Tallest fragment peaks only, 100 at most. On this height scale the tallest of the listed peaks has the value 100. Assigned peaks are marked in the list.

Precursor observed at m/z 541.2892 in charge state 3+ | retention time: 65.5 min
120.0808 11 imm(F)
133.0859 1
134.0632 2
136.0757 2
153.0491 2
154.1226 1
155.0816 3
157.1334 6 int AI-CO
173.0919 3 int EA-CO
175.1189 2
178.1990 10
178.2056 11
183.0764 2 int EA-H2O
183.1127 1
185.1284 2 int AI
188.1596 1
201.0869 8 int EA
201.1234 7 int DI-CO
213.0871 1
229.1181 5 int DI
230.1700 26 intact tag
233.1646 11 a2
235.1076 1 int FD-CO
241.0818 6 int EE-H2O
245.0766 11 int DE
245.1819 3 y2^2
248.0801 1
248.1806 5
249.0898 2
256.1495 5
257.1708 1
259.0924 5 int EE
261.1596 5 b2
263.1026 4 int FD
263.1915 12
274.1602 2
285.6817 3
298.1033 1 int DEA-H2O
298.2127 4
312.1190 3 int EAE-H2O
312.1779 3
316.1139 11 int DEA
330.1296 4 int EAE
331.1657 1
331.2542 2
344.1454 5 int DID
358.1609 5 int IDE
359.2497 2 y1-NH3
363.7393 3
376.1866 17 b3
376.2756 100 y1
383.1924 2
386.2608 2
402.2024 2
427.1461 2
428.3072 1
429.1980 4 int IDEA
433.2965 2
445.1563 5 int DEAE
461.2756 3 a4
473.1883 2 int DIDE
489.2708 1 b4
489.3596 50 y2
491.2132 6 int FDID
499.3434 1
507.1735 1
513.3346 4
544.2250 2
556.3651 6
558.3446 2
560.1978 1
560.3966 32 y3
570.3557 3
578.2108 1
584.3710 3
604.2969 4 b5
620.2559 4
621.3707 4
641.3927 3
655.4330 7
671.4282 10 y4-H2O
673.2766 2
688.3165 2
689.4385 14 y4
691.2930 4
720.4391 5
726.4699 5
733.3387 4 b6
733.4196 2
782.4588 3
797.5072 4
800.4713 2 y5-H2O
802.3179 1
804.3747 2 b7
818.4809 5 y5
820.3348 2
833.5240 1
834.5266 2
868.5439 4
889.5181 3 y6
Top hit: IFDIDEAEEAIK(+229.16)
Confidence in the match: 99%
Calculated mass: 1620.8450 Da
Precursor error: +0.5 ppm
Matched intensity: 70%
Bonds covered: 10 of 11
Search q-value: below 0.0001
Taxon: Mus musculus
Order taken from the database: I1-F2

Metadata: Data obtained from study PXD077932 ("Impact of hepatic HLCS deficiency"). In terms of species, the sample is from Mus musculus. Conditions of this sample: run type: fraction series; material: liver; genotype: Hlcs floxed; time: 24 h fasted; tmt mix: eGFP-injected control and iCre-injected Hlcs liver knockout; fraction: 24. The enzyme used for digestion was trypsin. Measured on Orbitrap Fusion Lumos (HCD).